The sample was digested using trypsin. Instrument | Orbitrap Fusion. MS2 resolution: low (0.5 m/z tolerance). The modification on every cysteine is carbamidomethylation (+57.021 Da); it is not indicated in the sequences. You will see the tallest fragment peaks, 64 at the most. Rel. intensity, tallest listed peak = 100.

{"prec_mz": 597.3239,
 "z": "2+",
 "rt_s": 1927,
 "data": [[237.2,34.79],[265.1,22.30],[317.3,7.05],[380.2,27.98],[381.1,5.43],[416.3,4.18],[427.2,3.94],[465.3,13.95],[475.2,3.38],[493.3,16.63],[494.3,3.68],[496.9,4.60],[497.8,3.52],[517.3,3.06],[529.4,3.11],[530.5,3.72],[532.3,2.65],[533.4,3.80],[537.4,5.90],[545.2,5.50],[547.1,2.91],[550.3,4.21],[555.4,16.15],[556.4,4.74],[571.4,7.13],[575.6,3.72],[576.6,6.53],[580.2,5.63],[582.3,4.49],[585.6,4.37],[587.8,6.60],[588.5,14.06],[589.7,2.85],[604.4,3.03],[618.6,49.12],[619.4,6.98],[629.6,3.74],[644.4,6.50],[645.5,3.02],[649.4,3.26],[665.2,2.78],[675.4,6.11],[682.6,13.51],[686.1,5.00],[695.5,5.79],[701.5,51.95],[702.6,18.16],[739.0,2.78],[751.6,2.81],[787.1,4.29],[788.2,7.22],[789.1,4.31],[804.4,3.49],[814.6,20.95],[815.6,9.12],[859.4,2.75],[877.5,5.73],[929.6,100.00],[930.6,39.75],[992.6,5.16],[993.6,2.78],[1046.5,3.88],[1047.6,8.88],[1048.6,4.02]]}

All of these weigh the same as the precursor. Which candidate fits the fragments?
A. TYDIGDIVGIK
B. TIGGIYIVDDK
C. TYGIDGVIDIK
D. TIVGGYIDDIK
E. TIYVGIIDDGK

Best fit: A

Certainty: confident
Fragment assignments: a2 (237.2) | b2 (265.1) | y3 (317.3) | b3 (380.2) | b3 isotope (381.1) | y4 (416.3) | a4 or y9 2+ (465.3) | b4 (493.3) | b4 isotope (494.3) | y5 (529.4) | b5-H2O (532.3) | b5 (550.3) | p-H2O 2+ (588.5) | y6 (644.4) | y6 isotope (645.5) | b6 (665.2) | y7 (701.5) | y7 isotope (702.6) | y8 (814.6) | y8 isotope (815.6) | b8 (877.5) | y9 (929.6) | y9 isotope (930.6) | b10 (1047.6) | b10 isotope (1048.6)